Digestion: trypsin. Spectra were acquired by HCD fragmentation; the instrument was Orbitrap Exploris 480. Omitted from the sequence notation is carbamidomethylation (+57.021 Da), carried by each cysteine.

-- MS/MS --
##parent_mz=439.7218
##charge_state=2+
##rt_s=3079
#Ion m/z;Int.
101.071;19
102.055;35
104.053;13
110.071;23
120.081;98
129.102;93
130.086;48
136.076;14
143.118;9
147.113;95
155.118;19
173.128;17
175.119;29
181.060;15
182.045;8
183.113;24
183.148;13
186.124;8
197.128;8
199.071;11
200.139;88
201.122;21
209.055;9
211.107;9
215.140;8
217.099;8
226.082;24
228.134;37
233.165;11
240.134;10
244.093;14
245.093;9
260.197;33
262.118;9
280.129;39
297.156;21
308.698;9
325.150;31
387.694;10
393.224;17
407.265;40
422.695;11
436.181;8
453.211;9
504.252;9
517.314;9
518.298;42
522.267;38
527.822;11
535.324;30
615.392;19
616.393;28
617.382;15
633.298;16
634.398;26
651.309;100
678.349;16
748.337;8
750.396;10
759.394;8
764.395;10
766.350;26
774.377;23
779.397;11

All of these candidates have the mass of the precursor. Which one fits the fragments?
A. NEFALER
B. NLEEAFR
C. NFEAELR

B, which is NLEEAFR. Matches (b and y ions) = 3 for A, 6 for B and 3 for C.

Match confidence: 0.99
Annotation: 102.055 (Imm-E); 120.081 (Imm-F); 175.119 (y1); 200.139 (a2); 211.107 (b2-NH3); 228.134 (b2); 393.224 (y3); 504.252 (y4-H2O); 522.267 (y4); 633.298 (y5-H2O); 651.309 (y5); 764.395 (y6)